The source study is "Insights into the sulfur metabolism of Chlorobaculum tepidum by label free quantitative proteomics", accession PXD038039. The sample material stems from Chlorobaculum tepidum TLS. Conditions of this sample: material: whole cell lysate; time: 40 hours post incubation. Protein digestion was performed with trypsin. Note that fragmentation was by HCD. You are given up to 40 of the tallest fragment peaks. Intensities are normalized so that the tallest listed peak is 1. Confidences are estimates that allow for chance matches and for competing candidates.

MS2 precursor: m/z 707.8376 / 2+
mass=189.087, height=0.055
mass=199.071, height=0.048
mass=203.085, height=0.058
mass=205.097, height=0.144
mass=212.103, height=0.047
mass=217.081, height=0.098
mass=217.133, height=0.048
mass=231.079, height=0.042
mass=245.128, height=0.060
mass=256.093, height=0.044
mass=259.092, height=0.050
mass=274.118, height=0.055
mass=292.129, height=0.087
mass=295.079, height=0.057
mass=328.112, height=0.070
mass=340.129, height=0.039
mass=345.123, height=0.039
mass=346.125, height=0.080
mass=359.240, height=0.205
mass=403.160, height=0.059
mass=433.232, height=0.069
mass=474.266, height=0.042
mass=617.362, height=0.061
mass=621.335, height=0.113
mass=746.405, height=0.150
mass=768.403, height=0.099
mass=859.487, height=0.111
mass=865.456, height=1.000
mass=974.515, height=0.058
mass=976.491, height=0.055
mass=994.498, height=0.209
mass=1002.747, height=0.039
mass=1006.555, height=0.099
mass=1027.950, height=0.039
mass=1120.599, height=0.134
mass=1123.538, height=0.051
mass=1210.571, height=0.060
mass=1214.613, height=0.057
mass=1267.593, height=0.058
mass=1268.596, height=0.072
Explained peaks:
359.240: y3
474.266: y4
621.335: y5
768.403: y6
865.456: y7
433.232: y7^2+
994.498: y8
1123.538: y9
1210.571: y10
1267.593: y11
205.097: b2
292.129: b3
976.491: y8-H2O
274.118: b3-H2O
403.160: b4-H2O
189.087: internal-SE-CO
199.071: internal-SE-H2O
217.081: internal-SE
217.133: internal-PF-CO
245.128: internal-PF
259.092: internal-EE
328.112: internal-SEE-H2O
346.125: internal-SEE
1268.596: y11 M+1
Suggested sequence: FGSEEPFFDAIR 0.99
Chemical formula: C66H91N15O20 | Mass error: +2.9 ppm | Bond coverage: 9 of 11 | Organism: Chlorobaculum tepidum | Observed mass: 1413.661 Da | Stretches of unproven order: A10-R12